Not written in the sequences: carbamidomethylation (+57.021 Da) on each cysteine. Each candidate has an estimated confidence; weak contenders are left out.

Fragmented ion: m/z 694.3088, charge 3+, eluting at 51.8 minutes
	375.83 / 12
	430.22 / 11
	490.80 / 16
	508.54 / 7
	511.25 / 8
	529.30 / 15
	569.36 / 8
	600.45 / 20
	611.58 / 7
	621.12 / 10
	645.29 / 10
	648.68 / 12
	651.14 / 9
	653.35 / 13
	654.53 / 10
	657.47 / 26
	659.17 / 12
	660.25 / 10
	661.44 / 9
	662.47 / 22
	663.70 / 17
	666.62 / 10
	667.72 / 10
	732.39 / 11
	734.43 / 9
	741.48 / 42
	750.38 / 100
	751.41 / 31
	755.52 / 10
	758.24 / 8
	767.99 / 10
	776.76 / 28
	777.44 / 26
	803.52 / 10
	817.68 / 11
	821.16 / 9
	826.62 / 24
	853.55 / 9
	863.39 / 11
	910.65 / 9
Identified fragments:
375.83 y(6)^2
430.22 b(4)
511.25 b(5)-H2O
529.30 b(5)
653.35 y(5)
657.47 b(13)-H2O^2 or b(7)
662.47 y(11)^2
666.62 b(13)^2
732.39 y(6)-H2O or y(13)-H2O^2
741.48 y(13)^2
750.38 y(6)
751.41 y(6) M+1
826.62 y(15)^2
863.39 y(7)
Matches:
  NSEVVAGTGDQCLPFDDTR, strong
Mods: only the fixed ones | Formula: C85H133N25O34S | Precursor error: -5.8 ppm | Bonds covered: 7 of 18 | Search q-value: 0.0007

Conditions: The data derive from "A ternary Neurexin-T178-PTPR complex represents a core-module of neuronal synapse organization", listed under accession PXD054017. The study's record names Mus musculus and Rattus norvegicus. Conditions of this sample: material: brain membrane fraction; treatment: affinity purification with anti-PTPRS; method: Orbitrap Elite, CID top10. The sample was digested using trypsin. The technique used to fragment the peptides was CID. Fragment masses are of low resolution, good to about 0.5 m/z.